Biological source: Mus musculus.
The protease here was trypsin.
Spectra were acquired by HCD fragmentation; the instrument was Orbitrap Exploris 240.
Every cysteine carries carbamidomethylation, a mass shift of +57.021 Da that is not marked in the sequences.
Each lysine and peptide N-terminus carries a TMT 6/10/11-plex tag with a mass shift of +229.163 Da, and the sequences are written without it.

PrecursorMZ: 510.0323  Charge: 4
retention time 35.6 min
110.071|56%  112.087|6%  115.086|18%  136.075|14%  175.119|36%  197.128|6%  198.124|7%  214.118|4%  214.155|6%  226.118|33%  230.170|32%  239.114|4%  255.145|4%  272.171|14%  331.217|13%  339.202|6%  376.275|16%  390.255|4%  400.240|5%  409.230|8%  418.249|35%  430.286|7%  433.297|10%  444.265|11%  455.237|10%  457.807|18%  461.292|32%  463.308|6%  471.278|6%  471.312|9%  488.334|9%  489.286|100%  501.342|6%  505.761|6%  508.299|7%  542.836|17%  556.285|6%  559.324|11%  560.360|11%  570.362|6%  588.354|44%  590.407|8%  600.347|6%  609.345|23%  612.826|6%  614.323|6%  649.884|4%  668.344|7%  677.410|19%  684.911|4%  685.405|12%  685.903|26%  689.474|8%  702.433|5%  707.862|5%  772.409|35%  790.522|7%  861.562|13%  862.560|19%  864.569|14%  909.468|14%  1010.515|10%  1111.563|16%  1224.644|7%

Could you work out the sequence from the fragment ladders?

Taking the precursor at m/z 510.0323 with its charge of 4+, we get a neutral mass of 2036.100 Da.

y series, C-terminal residue first, counted from water plus a proton (19.018):
y1 175.119: +156.101 = R
y2 272.171: +97.052 = P
y3 409.230: +137.059 = H
y4 508.299: +99.069 = V
y5 609.345: +101.046 = T
y6 772.409: +163.064 = Y
y7 909.468: +137.059 = H
y8 1010.515: +101.047 = T
y9 1111.563: +101.048 = T
y10 1224.644: +113.081 = L/I
From the last y ion to the intact peptide (MH+): 812.46 = a gap, left open

The b series goes from the N-terminus, and its starting value is a proton (1.007):
b1 331.217: +330.210 = T with the terminal +229.16
b2 418.249: +87.032 = S
b3 489.286: +71.037 = A
b4 588.354: +99.068 = V
b5 685.405: +97.051 = P

Across the two ladders, b 685.405 to the complement of y 1224.644: 128.07 = Q

TSAVPQITTHYTVHPR, calculated mass 2036.101 Da, is the peptide that was matched. Caveat: nothing in these steps tells L from I.

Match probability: 0.99
Fragment ions: immonium H = 110.071, immonium R-NH3 = 112.087, immonium Y = 136.075, y1 = 175.119, int(VP) = 197.128, int(PQ-CO) = 198.124, int(PQ) = 226.118, tag ion = 230.170, int(TH) = 239.114, y2-NH3 = 255.145, y2 = 272.171, b1 = 331.217, int(PQI) = 339.202, a2 = 390.255, b2-H2O = 400.240, y3 = 409.230, b2 = 418.249, y7++ = 455.237, a3 = 461.292, b3-H2O = 471.278, b3 = 489.286, y8++ = 505.761, y4 = 508.299, y9++ = 556.285, a4 = 560.360, b4 = 588.354, y5 = 609.345, y10++ = 612.826, y11-NH3++ = 668.344, b5 = 685.405, y6 = 772.409, y7 = 909.468, y8 = 1010.515, y9 = 1111.563, y10 = 1224.644